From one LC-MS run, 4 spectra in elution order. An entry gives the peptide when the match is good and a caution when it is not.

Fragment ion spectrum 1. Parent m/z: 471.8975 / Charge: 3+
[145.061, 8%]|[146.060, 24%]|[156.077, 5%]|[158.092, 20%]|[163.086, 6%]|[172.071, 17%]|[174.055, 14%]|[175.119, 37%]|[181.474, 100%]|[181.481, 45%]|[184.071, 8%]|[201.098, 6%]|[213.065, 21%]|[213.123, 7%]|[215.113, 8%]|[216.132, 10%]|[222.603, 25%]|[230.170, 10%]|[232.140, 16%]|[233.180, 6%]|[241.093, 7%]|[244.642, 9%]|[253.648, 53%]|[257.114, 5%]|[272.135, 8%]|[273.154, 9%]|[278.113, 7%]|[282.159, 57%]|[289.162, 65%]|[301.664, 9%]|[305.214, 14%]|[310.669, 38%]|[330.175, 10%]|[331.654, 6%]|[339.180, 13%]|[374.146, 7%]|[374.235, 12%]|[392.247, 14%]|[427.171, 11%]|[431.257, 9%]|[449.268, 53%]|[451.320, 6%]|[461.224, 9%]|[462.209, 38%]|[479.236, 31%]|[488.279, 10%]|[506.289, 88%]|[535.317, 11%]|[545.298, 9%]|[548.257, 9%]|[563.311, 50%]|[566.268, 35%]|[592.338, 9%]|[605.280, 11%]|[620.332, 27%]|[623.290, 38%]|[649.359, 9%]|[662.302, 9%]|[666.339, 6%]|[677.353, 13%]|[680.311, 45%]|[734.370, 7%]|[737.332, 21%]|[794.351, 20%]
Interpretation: (+304.21)-SGGGGGGGGSW(+3.99)GGR
Conf.: 90%
Molecular formula: C50[13C]7H89N19[15N]2O21 | Calculated monoisotopic mass: 1412.6717 Da | Precursor mass error: -0.8 ppm | Intensity explained: 59% | Taxon: Mus musculus
Labelled peaks: 145.061 = internal GS, 158.092 = y1-NH3, 172.071 = internal GGG, 175.119 = y1, 215.113 = y2-NH3, 232.140 = y2, 272.135 = y3-NH3, 278.113 = internal SW(+3.99), 289.162 = y3, 305.214 = tag ion, 331.654 = y7-H2O^2+, 392.247 = b1, 431.257 = b2-H2O, 449.268 = b2, 461.224 = y4-H2O, 462.209 = y4-NH3, 479.236 = y4, 488.279 = b3-H2O, 506.289 = b3, 535.317 = a4, 545.298 = b4-H2O, 548.257 = y5-H2O, 563.311 = b4, 566.268 = y5, 592.338 = a5, 605.280 = y6-H2O, 620.332 = b5, 623.290 = y6, 649.359 = a6, 662.302 = y7-H2O, 677.353 = b6, 680.311 = y7, 734.370 = b7, 737.332 = y8, 794.351 = y9

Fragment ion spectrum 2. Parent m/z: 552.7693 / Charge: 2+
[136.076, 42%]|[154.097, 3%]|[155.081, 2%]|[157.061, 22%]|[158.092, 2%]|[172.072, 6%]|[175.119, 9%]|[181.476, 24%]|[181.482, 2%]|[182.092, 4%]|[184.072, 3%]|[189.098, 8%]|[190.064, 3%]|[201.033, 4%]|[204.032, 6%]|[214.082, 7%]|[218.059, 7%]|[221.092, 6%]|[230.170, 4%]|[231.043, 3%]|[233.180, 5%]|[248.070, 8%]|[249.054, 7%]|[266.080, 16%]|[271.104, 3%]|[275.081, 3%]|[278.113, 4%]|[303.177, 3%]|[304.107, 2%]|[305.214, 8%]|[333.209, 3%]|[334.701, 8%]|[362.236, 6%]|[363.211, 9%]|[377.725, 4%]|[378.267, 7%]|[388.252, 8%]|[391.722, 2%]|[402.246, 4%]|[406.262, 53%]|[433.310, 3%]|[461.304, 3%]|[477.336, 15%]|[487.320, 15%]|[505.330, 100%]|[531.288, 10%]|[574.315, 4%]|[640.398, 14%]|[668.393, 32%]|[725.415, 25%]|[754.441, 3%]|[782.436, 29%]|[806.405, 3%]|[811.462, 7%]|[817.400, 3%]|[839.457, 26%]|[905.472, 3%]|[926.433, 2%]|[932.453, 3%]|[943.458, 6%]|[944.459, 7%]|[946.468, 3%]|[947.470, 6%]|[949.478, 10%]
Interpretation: (+304.21)-TVYGGGC(+57.02)S
Conf.: 99%
Molecular formula: C40[13C]7H74N10[15N]2O16S | Calculated monoisotopic mass: 1103.5242 Da | Precursor mass error: -0.1 ppm | Intensity explained: 65%
Labelled peaks: 136.076 = immonium Y, 172.072 = internal GGG, 190.064 = internal GC(+57.02)-CO, 218.059 = internal GC(+57.02), 221.092 = internal YG, 248.070 = y2-H2O, 266.080 = y2, 275.081 = internal GGC(+57.02), 278.113 = internal YGG, 305.214 = tag ion, 378.267 = a1, 406.262 = b1, 477.336 = a2, 487.320 = b2-H2O, 505.330 = b2, 640.398 = a3, 668.393 = b3, 725.415 = b4, 754.441 = a5, 782.436 = b5, 811.462 = a6, 839.457 = b6

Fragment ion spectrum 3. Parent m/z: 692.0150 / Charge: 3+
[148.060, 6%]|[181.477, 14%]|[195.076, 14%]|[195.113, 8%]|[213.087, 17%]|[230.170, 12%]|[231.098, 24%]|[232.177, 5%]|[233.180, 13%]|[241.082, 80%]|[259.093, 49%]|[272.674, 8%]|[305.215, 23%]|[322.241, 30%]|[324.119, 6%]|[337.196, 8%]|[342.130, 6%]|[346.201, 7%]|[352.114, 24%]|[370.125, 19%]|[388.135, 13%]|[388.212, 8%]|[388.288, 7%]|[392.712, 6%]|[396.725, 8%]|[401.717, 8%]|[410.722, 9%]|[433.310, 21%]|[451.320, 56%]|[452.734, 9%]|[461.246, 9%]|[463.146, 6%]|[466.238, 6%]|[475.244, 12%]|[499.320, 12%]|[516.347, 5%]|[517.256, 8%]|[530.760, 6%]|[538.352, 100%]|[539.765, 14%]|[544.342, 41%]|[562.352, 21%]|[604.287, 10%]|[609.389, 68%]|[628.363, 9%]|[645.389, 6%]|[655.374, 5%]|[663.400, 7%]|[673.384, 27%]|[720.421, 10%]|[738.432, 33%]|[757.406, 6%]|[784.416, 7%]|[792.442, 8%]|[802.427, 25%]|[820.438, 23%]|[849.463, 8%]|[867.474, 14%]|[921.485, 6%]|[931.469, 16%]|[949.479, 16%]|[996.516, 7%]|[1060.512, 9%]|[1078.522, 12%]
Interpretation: (+304.21)-KEEEEEEEEASK(+304.21)
Conf.: 95%
Molecular formula: C74[13C]14H142N16[15N]4O36 | Calculated monoisotopic mass: 2073.0247 Da | Precursor mass error: -0.7 ppm | Intensity explained: 75% | Taxon: Mus musculus
Labelled peaks: 231.098 = internal EE-CO, 241.082 = internal EE-H2O, 259.093 = internal EE, 272.674 = b2-H2O^2+, 305.215 = tag ion, 337.196 = b3-H2O^2+, 346.201 = b3^2+, 370.125 = internal EEE-H2O, 388.135 = internal EEE, 401.717 = b4-H2O^2+, 410.722 = b4^2+, 433.310 = b1, 451.320 = y1, 466.238 = b5-H2O^2+, 475.244 = b5^2+, 530.760 = b6-H2O^2+, 538.352 = y2, 539.765 = b6^2+, 544.342 = b2-H2O, 562.352 = b2, 604.287 = b7^2+, 609.389 = y3, 663.400 = a3, 673.384 = b3-H2O, 720.421 = y4-H2O, 738.432 = y4, 792.442 = a4, 802.427 = b4-H2O, 820.438 = b4, 849.463 = y5-H2O, 867.474 = y5, 921.485 = a5, 931.469 = b5-H2O, 949.479 = b5, 996.516 = y6, 1060.512 = b6-H2O, 1078.522 = b6

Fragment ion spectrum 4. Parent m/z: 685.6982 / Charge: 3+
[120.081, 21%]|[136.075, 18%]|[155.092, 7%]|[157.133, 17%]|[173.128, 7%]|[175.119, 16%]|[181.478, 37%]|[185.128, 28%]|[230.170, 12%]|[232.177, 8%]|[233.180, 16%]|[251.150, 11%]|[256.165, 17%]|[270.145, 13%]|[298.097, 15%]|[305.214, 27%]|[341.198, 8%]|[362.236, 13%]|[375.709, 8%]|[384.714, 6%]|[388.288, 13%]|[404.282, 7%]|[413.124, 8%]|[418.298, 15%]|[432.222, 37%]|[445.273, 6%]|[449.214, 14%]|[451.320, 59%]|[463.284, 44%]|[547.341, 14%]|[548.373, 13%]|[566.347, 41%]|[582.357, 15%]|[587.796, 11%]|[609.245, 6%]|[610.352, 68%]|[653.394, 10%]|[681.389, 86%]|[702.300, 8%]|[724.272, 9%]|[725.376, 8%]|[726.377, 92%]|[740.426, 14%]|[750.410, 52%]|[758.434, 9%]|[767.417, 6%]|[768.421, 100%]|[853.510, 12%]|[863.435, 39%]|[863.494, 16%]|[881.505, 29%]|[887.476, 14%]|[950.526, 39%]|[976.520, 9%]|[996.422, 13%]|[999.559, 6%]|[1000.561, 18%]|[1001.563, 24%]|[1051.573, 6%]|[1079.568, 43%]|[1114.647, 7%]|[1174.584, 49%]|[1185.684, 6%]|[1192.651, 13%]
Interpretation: (+304.21)-GTFASLS(-18.01)ELHC(+57.02)DK(+304.21)
Conf.: 75%
Lower-ranked matches: (+304.21)-GTFASLSE(-18.01)LHC(+57.02)DK(+304.21) (confidence 10%)
The peaks do not settle the modification site.
Labelled peaks, taking the likeliest candidate: 120.081 = immonium F, 251.150 = internal LH, 270.145 = internal SLS(-18.01), 298.097 = internal HC(+57.02), 305.214 = tag ion, 362.236 = b1, 413.124 = internal HC(+57.02)D, 432.222 = y4^2+, 445.273 = b2-H2O, 449.214 = internal S(-18.01)ELH, 451.320 = y1, 463.284 = b2, 566.347 = y2, 582.357 = a3, 587.796 = y7^2+, 610.352 = b3, 653.394 = a4, 681.389 = b4, 726.377 = y3, 740.426 = a5, 750.410 = b5-H2O, 768.421 = b5, 853.510 = a6, 863.435 = y4, 863.494 = b6-H2O, 881.505 = b6, 950.526 = b7, 976.520 = y5, 1051.573 = a8, 1079.568 = b8, 1174.584 = y7, 1192.651 = b9

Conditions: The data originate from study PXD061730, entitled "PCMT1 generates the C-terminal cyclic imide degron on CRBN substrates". Species listed for the study: Homo sapiens and Mus musculus. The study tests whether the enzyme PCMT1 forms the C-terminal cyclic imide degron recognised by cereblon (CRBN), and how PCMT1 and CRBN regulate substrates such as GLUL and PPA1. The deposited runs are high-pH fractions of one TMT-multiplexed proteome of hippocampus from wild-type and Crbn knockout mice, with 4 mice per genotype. Sample conditions: run type: fraction series; material: hippocampus; tmt channels: wild type and Crbn knockout mice (4 each); fraction: 4. enzyme=trypsin. Setup: Orbitrap Eclipse, HCD.